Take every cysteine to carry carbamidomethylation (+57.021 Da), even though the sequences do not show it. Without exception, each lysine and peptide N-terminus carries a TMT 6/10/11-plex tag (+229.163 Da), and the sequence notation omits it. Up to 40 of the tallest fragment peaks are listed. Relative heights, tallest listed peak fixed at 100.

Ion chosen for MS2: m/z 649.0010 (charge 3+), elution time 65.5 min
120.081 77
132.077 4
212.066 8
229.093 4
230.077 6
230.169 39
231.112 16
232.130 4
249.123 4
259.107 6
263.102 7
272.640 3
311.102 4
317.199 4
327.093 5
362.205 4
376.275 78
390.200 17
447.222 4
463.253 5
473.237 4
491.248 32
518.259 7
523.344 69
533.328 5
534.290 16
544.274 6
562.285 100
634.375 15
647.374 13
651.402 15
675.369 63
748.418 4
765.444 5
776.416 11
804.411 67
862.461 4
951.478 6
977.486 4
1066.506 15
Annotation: y1 = 376.275 | y2 = 523.344 | y3 = 651.402 | y4 = 765.444 | b1 = 390.200 | b2 = 491.248 | b3 = 562.285 | b4 = 675.369 | b5 = 804.411 | b6 = 951.478 | b7 = 1066.506 | y3-NH3 = 634.375 | y4-NH3 = 748.418 | y5-NH3 = 862.461 | y6-NH3 = 977.486 | b2-H2O = 473.237 | b3-H2O = 544.274 | a1 = 362.205 | a2 = 463.253 | a3 = 534.290 | a4 = 647.374 | a5 = 776.416 | internal NN = 229.093 | internal DN = 230.077 | internal FD = 263.102 | imm(F) = 120.081 | whole tag = 230.169
Sequences that fit:
- CTAIEFDNNQFK (confident)
Formula: C80[13C]8H135N19[15N]2O26S
Theoretical neutral mass: 1943.9817 Da
Intensity explained: 90%
Bonds covered: 11 of 11
Species: Drosophila melanogaster
Measured neutral mass: 1943.981 Da

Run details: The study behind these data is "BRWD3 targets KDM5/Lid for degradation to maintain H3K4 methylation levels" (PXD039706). The analysed material came from Drosophila melanogaster. Conditions of this sample: material: embryos; time: 18-24 h after egg laying; extract: anti-HA immunoprecipitation; mixed conditions: BRWD3-HA IP and Oregon-R control IP, 3 replicates each. For digestion, trypsin was used. Instrument and fragmentation method: Orbitrap Fusion, HCD.